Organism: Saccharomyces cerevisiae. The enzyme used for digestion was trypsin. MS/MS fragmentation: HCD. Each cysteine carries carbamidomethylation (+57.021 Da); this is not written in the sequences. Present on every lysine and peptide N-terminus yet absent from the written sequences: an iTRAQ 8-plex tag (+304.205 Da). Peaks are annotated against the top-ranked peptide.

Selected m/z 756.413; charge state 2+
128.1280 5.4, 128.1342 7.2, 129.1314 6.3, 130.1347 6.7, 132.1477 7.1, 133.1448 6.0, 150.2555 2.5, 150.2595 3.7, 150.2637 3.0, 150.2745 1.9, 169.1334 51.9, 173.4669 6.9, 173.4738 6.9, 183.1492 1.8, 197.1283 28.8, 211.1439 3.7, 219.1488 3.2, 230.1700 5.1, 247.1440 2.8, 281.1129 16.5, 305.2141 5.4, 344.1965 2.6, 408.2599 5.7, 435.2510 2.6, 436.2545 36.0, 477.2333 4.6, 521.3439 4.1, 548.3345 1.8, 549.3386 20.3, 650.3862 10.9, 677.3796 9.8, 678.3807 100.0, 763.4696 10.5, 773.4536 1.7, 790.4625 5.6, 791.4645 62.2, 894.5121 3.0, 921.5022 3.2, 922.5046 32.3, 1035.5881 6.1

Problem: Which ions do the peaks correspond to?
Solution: internal PV-CO (169.1334) | internal LP-CO (183.1492) | internal PV (197.1283) | internal LP (211.1439) | internal VF-CO (219.1488) | internal VF (247.1440) | y2 (281.1129) | intact tag (305.2141) | internal PVF (344.1965) | a1 (408.2599) | b1 (436.2545) | y4 (477.2333) | a2 (521.3439) | b2 (549.3386) | a3 (650.3862) | b3 (678.3807) | a4 (763.4696) | b4-H2O (773.4536) | b4 (791.4645) | a5 (894.5121) | b5 (922.5046) | b6 (1035.5881)

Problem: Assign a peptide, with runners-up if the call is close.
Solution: MIEIMLPVFD
Estimated probability: 0.99

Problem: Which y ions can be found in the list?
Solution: y2 and y4.

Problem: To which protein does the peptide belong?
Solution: Pyruvate decarboxylase isozyme 1 (PDC1, P06169), residues 535 to 544.

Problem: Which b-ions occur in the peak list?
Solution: b1, b2, b3, b4, b5 and b6.